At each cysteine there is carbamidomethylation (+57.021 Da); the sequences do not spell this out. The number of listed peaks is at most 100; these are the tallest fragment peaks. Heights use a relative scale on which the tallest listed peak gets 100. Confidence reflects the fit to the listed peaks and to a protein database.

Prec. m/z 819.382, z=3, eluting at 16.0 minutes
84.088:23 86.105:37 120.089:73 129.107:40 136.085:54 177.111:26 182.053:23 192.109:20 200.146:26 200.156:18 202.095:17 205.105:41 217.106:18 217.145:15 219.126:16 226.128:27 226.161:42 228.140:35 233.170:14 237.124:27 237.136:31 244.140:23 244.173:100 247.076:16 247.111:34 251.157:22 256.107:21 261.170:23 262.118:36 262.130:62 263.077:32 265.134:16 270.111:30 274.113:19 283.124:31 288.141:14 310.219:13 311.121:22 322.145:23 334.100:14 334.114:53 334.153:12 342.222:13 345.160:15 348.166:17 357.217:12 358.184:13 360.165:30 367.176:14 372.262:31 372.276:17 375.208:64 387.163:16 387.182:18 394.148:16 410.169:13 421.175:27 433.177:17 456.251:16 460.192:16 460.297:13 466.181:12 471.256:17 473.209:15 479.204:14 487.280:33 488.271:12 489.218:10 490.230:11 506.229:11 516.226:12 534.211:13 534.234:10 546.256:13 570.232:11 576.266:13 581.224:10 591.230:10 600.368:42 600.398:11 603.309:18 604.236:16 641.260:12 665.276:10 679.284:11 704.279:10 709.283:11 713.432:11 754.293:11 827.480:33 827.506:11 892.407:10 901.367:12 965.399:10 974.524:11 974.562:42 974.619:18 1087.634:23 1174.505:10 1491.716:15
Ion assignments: y2 (244.173) | y3 (372.262) | y4 (487.280) | y4²⁺ (244.140) | y5 (600.368) | y6 (713.432) | y6²⁺ (357.217) | y7 (827.506) | y8 (974.562) | y9 (1087.634) | b3 (334.100) | b8 (965.399) | b3-CH4SO (270.111) | b5-CH4SO (534.211) | b7-CH4SO (754.293) | b8-CH4SO (901.367)
Putative IDs:
- ADM[Oxidation]YTYGFGTDMLFNIIDKPK	highly likely, 90%
- ADMYTYGFGTDM[Oxidation]LFNIIDKPK	less likely, 5%
Positional isomers that this scan does not fully resolve.
Mods: oxidation on M3
Molecular formula: C112H166N24O34S2
Intensity explained: 19%
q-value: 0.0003
Observed mass: 2455.124 Da
Stretches of unproven order: A1-M3, Y4-F8, G9-M12, P20-K21

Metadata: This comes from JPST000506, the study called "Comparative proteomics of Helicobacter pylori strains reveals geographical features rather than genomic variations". Experimental condition: organism: Helicobacter pylori. The peptides come from proteins digested with trypsin.